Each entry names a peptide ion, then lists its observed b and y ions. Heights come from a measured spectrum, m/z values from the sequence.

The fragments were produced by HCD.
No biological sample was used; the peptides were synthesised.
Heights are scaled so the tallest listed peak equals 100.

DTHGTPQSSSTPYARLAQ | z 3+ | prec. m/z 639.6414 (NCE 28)
147.076 | 19 <y1>
217.082 | 1 <b2>
218.114 | 3 <y2>
305.135 | 2 <b6(2+)>
354.141 | 3 <b3>
369.164 | 6 <b7(2+)>
409.730 | 49 <y7(2+)>
411.162 | 2 <b4>
412.680 | 11 <b8(2+)>
456.196 | 6 <b9(2+)>
460.253 | 9 <y8(2+)>
487.299 | 3 <y4>
499.712 | 2 <b10(2+)>
512.210 | 19 <b5>
550.236 | 2 <b11(2+)>
558.336 | 10 <y5>
703.357 | 1 <y13(2+)>
721.399 | 14 <y6>
737.321 | 13 <b7>
818.452 | 100 <y7>
824.353 | 5 <b8>
850.405 | 3 <b16(2+)>
850.921 | 2 <y16(2+)>
885.924 | 6 <b17(2+)>
911.385 | 5 <b9>
919.500 | 8 <y8>
998.417 | 3 <b10>
1006.532 | 7 <y9>
1099.465 | 5 <b11>
1180.596 | 2 <y11>

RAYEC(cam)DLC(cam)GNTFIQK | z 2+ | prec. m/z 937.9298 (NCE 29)
147.113 | 22 <y1>
275.171 | 61 <y2>
388.255 | 39 <y3>
391.209 | 9 <b3>
454.700 | 9 <b7(2+)>
520.251 | 17 <b4>
534.716 | 9 <b8(2+)>
535.324 | 13 <y4>
620.248 | 9 <b10(2+)>
636.372 | 13 <y5>
670.772 | 100 <b11(2+)>
680.282 | 13 <b5>
744.306 | 9 <b12(2+)>
795.309 | 52 <b6>
807.436 | 13 <y7>
908.393 | 43 <b7>
967.467 | 9 <y8>
1068.424 | 48 <b8>
1080.551 | 17 <y9>
1125.445 | 17 <b9>
1239.488 | 35 <b10>
1340.536 | 52 <b11>
1487.604 | 74 <b12>
1600.688 | 78 <b13>
1728.747 | 26 <b14>

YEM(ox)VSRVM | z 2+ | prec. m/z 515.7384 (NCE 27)
150.058 | 10 <y1>
249.127 | 4 <y2>
293.113 | 42 <b2>
369.685 | 18 <y6(2+)>
391.679 | 10 <b6(2+)>
405.228 | 6 <y3>
434.207 | 6 <y7(2+)>
440.149 | 18 <b3>
441.213 | 4 <b7(2+)>
492.260 | 34 <y4>
539.217 | 39 <b4>
591.328 | 40 <y5>
738.364 | 100 <y6>
782.350 | 6 <b6>
867.406 | 25 <y7>
881.419 | 6 <b7>

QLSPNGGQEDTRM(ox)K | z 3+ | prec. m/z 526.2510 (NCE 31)
147.113 | 6 <y1>
242.150 | 17 <b2>
276.152 | 17 <y4(2+)>
294.148 | 1 <y2>
329.182 | 7 <b3>
398.187 | 4 <y6(2+)>
462.216 | 2 <y7(2+)>
490.727 | 8 <y8(2+)>
519.238 | 38 <y9(2+)>
551.297 | 19 <y4>
576.259 | 46 <y10(2+)>
624.786 | 100 <y11(2+)>
666.324 | 15 <y5>
668.302 | 90 <y12(2+)>
715.820 | 3 <b13(2+)>
724.844 | 7 <y13(2+)>
795.367 | 17 <y6>
923.425 | 5 <y7>
1037.468 | 7 <y9>
1151.511 | 2 <y10>

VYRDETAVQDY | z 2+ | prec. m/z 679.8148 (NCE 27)
182.081 | 53 <y1>
263.139 | 1 <b2>
297.108 | 55 <y2>
382.682 | 1 <b6(2+)>
418.201 | 11 <b7(2+)>
419.240 | 4 <b3>
425.167 | 24 <y3>
467.735 | 6 <b8(2+)>
524.235 | 3 <y4>
531.764 | 3 <b9(2+)>
534.267 | 3 <b4>
589.278 | 7 <b10(2+)>
663.310 | 10 <b5>
764.357 | 15 <b6>
835.394 | 93 <b7>
934.463 | 100 <b8>
1062.521 | 47 <b9>
1096.491 | 2 <y9>
1177.548 | 18 <b10>

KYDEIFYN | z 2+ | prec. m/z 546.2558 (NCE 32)
133.061 | 100 <y1>
296.124 | 34 <y2>
407.193 | 10 <b3>
536.235 | 13 <b4>
649.319 | 40 <b5>
796.388 | 37 <b6>
959.451 | 11 <b7>

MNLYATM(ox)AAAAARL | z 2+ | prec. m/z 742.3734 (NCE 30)
132.102 | 5 <y1>
246.091 | 100 <b2>
288.203 | 7 <y2>
359.175 | 60 <b3>
359.240 | 9 <y3>
430.277 | 13 <y4>
446.239 | 5 <y9(2+)>
501.314 | 21 <y5>
563.290 | 6 <y11(2+)>
572.352 | 18 <y6>
593.275 | 5 <b5>
643.389 | 22 <y7>
790.424 | 21 <y8>
891.472 | 43 <y9>
962.509 | 58 <y10>
1125.572 | 40 <y11>
1238.656 | 10 <y12>

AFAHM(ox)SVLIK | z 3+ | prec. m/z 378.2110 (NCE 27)
147.113 | 70 <y1>
187.144 | 1 <y3(2+)>
219.113 | 23 <b2>
260.197 | 33 <y2>
373.281 | 22 <y3>
422.241 | 89 <y7(2+)>
427.209 | 3 <b4>
457.760 | 100 <y8(2+)>
472.349 | 5 <y4>
531.294 | 47 <y9(2+)>
559.381 | 18 <y5>
661.276 | 4 <b6>
706.417 | 34 <y6>
760.345 | 4 <b7>
843.476 | 7 <y7>
873.429 | 1 <b8>

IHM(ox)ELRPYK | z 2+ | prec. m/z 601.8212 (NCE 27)
147.113 | 4 <y1>
251.150 | 64 <b2>
310.176 | 1 <y2>
398.186 | 9 <b3>
407.229 | 14 <y3>
447.237 | 1 <b7(2+)>
476.750 | 2 <y7(2+)>
527.228 | 4 <b4>
528.768 | 8 <b8(2+)>
545.279 | 100 <y8(2+)>
563.330 | 7 <y4>
640.312 | 4 <b5>
676.414 | 9 <y5>
796.413 | 11 <b6>
805.457 | 15 <y6>
952.492 | 67 <y7>
1056.530 | 3 <b8>

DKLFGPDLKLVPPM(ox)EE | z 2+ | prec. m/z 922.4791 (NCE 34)
244.129 | 11 <b2>
357.213 | 13 <b3>
424.138 | 3 <y3>
504.282 | 7 <b4>
521.191 | 14 <y4>
561.303 | 3 <b5>
618.244 | 100 <y5>
658.356 | 2 <b6>
717.312 | 2 <y6>
773.383 | 3 <b7>
784.431 | 1 <b14(2+)>
886.467 | 2 <b8>
1014.562 | 2 <b9>
1127.646 | 5 <b10>
1226.714 | 25 <b11>
1283.655 | 1 <y11>
1340.677 | 2 <y12>

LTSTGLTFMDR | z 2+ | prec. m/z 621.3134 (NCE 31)
175.119 | 25 <y1>
215.139 | 37 <b2>
290.146 | 5 <y2>
421.186 | 11 <y3>
460.240 | 3 <b5>
470.731 | 2 <y8(2+)>
568.255 | 27 <y4>
669.302 | 62 <y5>
782.387 | 22 <y6>
839.408 | 69 <y7>
940.456 | 34 <y8>
1027.488 | 100 <y9>
1128.535 | 23 <y10>

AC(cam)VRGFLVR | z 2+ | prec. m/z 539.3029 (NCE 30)
175.119 | 100 <y1>
232.075 | 30 <b2>
274.187 | 3 <y2>
331.143 | 2 <b3>
346.171 | 2 <b6(2+)>
387.271 | 3 <y3>
402.713 | 2 <b7(2+)>
423.769 | 13 <y7(2+)>
487.245 | 9 <b4>
503.784 | 2 <y8(2+)>
534.340 | 3 <y4>
591.361 | 37 <y5>
691.334 | 12 <b6>
804.419 | 50 <b7>
903.487 | 56 <b8>

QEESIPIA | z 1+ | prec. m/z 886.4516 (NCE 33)
203.139 | 11 <y2>
258.108 | 70 <b2>
300.192 | 100 <y3>
387.151 | 54 <b3>
413.276 | 7 <y4>
474.183 | 70 <b4>
587.267 | 14 <b5>